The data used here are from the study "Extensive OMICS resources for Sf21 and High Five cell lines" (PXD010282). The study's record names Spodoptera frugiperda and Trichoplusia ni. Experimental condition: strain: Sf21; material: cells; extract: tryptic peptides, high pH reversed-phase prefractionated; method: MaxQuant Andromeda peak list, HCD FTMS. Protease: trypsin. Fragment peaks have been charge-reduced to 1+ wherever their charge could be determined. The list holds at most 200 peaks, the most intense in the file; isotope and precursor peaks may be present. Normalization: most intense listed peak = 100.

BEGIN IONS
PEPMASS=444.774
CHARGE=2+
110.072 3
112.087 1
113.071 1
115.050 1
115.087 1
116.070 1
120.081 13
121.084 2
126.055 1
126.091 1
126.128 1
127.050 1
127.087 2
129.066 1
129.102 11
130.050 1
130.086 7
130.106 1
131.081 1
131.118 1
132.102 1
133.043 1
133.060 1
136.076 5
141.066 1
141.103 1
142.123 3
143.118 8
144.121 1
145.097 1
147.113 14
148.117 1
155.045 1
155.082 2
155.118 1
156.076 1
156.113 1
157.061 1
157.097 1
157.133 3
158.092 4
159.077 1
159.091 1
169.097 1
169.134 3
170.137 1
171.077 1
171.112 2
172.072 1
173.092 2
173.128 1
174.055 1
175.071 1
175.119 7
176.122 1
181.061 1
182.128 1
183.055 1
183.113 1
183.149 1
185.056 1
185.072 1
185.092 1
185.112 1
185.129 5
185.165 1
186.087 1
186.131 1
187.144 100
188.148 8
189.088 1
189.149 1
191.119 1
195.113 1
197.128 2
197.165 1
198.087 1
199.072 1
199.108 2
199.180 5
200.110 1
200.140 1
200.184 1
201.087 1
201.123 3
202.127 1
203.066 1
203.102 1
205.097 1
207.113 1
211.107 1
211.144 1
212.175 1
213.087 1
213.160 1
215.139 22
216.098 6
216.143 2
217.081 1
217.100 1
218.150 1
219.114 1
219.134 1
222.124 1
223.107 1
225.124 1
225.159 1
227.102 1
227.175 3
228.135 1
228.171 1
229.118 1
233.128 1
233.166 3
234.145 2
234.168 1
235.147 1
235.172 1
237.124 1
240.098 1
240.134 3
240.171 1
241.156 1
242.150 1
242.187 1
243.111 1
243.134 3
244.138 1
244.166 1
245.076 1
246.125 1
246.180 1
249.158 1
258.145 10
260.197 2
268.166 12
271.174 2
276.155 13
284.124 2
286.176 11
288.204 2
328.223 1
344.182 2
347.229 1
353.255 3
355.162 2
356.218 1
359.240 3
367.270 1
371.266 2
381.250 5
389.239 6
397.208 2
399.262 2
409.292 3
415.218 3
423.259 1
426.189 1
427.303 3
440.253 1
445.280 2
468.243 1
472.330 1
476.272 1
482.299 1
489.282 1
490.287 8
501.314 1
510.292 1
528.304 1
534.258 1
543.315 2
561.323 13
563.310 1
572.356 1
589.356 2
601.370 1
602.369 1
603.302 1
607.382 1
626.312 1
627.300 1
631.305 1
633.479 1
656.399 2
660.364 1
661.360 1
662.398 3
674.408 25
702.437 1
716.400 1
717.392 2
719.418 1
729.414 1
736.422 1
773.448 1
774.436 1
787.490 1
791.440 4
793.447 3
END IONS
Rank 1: TLLATIEK
Confidence in the match: secure, 99%
Modified residues: none | Theoretical neutral mass: 887.5328 Da | Share of listed intensity explained: 63% | Backbone bonds with an ion: 7 of 7 | Observed mass: 887.533 Da
Ion assignments: 129.102 y1-H2O | 130.086 y1-NH3 | 130.106 y1-H2O isotope | 145.097 int. AT-CO | 147.113 y1 | 148.117 y1 isotope | 155.082 int. AT-H2O | 157.133 int. LA-CO | 173.092 int. AT | 185.129 int. LA | 186.131 int. LA isotope | 187.144 a2 | 188.148 a2 isotope | 189.149 a2 2nd isotope | 197.128 b2-H2O | 199.180 int. LL-CO | 200.184 int. LL-CO isotope | 215.139 b2 | 216.143 b2 isotope | 225.124 int. IE-H2O | 227.175 int. LL | 243.134 int. IE | 244.138 int. IE isotope | 258.145 y2-H2O | 268.166 int. LAT-H2O | 276.155 y2 | 286.176 int. LAT | 328.223 b3 | 344.182 int. TIE | 371.266 a4 | 381.250 b4-H2O | 389.239 y3 | 399.262 b4 | 415.218 int. ATIE | 482.299 b5-H2O | 490.287 y4 | 543.315 y5-H2O | 561.323 y5 | 656.399 y6-H2O | 674.408 y6 | 787.490 y7